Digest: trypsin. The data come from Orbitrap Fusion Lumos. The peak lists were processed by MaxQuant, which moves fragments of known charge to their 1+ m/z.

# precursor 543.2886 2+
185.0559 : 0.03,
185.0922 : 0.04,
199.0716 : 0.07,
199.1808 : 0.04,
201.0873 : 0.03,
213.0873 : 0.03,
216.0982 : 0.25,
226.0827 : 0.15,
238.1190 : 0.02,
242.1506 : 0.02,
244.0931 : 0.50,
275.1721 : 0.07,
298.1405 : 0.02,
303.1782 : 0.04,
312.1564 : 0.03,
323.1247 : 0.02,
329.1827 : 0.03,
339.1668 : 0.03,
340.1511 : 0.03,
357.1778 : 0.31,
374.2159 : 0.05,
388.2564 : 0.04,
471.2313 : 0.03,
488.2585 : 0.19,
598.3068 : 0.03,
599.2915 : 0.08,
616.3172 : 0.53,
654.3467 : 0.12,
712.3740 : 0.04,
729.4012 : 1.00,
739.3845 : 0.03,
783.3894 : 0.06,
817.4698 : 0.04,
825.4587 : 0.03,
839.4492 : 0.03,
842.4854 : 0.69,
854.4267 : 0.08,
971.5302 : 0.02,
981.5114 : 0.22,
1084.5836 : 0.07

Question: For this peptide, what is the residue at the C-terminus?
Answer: Arginine, written R.

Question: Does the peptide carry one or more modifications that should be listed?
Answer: No, nothing to report.

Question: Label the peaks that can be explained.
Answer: a2 216.0982; b2-18 226.0827; int IQ 242.1506; b2 244.0931; y2 303.1782; a3 329.1827; b3-18 339.1668; b3-17 340.1511; b3 357.1778; y3 374.2159; y4-17 471.2313; y4 488.2585; y5-17 599.2915; y5 616.3172; y6 729.4012; y7-17 825.4587; y7 842.4854; y8 971.5302

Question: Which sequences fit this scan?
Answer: NEIIQNAQR
Match confidence: secure, 99%